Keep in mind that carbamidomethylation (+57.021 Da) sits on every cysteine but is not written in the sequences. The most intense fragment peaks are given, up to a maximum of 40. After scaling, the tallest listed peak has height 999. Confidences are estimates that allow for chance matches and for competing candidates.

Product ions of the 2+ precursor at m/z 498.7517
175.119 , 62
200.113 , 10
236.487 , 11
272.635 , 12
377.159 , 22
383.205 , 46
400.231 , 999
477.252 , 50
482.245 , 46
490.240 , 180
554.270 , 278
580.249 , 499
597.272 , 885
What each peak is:
y(1) +R 175.119
y(3) +PQ 400.231
b(1) +[Carbamyl]-R 200.113
b(4) +NPA 482.245
b(5) +D 597.272
y(3)-NH3 383.205
b(5)-NH3 580.249
parent-NH3²⁺ 490.240
Proposed sequence: [Carbamyl]-RNPADPQR, probability 80%
Observed mass: 995.489 Da

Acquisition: The sample originates from Homo sapiens. Proteolytic enzyme: trypsin. Measured on Q Exactive.